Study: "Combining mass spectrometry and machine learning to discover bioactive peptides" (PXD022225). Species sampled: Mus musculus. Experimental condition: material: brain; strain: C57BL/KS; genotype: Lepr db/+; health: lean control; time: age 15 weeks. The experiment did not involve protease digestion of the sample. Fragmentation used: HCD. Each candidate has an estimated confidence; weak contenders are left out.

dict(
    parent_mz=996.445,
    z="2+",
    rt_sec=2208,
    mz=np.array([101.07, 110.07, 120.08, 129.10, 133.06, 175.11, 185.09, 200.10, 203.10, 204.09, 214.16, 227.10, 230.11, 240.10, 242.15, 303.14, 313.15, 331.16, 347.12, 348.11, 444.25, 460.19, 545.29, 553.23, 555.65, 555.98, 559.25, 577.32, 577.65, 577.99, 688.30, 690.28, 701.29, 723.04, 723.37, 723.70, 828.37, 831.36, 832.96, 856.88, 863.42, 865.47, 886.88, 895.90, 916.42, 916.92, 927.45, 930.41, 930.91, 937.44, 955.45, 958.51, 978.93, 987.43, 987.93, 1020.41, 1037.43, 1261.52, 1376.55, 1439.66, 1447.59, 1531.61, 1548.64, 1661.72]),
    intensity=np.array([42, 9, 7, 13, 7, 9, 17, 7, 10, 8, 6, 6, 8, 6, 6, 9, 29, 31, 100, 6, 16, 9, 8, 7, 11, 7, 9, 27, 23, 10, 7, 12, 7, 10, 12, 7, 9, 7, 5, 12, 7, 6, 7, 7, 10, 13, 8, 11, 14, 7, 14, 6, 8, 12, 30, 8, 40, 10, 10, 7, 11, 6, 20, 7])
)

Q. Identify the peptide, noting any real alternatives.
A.
* TTQLTADSHPSYHTDGFN, very strong

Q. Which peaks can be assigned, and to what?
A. immonium Q 101.07 | immonium H 110.07 | immonium F 120.08 | y1 133.06 | a2 175.11 | b2-H2O 185.09 | b2 203.10 | internal-QL-CO 214.16 | internal-TQ 230.11 | internal-QL 242.15 | b3-H2O 313.15 | b3 331.16 | b4 444.25 | b5 545.29 | y5 553.23 | y6 690.28 | internal-PSYHTD 701.29 | b15++ 828.37 | y15++ 831.36 | b16++ 856.88 | y16-NH3++ 886.88 | a9 927.45 | b17++ 930.41 | b17++ 13C 930.91 | b9-H2O 937.44 | b9 955.45 | prec-H2O++ 987.43 | prec-NH3++ 987.93 | y9-NH3 1020.41 | y9 1037.43 | y11 1261.52 | y12 1376.55 | b13 1439.66 | y13 1447.59 | y14-NH3 1531.61 | y14 1548.64 | y15 1661.72